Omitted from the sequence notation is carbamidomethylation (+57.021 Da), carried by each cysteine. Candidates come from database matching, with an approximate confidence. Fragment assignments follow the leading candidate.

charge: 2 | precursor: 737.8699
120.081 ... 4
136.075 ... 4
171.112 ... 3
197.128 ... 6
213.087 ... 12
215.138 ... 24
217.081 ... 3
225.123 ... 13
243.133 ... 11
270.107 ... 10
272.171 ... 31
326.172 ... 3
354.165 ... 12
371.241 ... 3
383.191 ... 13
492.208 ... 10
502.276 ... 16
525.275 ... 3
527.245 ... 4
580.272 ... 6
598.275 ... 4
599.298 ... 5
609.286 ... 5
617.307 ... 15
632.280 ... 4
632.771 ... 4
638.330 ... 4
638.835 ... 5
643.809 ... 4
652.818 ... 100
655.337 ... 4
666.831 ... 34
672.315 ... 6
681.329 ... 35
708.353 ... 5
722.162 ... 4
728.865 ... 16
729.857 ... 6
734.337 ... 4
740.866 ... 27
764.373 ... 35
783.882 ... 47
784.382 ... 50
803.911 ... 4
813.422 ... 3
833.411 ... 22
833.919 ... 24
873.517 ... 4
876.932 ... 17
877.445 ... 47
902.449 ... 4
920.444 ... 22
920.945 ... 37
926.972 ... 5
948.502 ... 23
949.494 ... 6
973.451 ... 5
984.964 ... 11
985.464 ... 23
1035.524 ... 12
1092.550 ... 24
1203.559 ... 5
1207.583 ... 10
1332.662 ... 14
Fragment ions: Imm-F at 120.08; b2 at 171.11; int. VP at 197.13; int. PD at 213.09; int. GPD at 270.11; y2 at 272.17; y3 at 371.24; b4 at 383.19; y4 at 502.28; b6 at 527.25; b7-H2O at 580.27; b7 at 598.28; y5-H2O at 599.30; y5 at 617.31; y12-H2O^2+ at 643.81; y12^2+ at 652.82; y13-H2O^2+ at 672.32; y13^2+ at 681.33; precursor-H2O^2+ at 728.87; y6 at 764.37; y8 at 948.50; b10 at 973.45; y9 at 1035.52; y10 at 1092.55; b12 at 1203.56; y11 at 1207.58
ID: LGPDGSALFDMVPR (0.99)
Modifications: none; Molecular formula: C65H103N17O20S; Intensity explained: 43%; Backbone bonds with an ion: 12 of 13; Precursor neutral mass: 1473.725 Da

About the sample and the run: The sample comes from Homo sapiens. Dissociation method: HCD.